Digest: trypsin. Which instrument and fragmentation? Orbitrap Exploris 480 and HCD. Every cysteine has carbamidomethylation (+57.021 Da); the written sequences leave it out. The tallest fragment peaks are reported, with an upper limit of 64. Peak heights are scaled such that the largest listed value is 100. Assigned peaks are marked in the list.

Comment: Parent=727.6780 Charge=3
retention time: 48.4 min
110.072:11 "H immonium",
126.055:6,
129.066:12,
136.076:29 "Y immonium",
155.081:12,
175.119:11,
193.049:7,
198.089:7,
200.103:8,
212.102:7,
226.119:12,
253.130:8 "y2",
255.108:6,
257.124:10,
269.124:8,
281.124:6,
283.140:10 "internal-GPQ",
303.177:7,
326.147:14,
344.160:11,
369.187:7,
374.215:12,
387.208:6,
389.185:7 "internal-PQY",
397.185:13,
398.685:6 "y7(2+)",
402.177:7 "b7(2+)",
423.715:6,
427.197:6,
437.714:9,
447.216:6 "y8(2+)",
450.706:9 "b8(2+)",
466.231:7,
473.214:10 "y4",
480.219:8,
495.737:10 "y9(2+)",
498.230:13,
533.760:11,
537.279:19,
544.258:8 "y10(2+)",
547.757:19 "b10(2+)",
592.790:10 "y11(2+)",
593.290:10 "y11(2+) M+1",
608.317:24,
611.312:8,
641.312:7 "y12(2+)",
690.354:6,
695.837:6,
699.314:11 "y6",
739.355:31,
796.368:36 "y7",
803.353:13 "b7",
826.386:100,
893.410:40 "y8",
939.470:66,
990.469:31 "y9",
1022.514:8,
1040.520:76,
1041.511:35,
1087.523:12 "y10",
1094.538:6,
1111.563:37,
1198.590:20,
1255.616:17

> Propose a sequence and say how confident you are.
YGPQYGHPPPPPPPPEYGPH (0.99)

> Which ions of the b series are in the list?
b7, b8 and b10.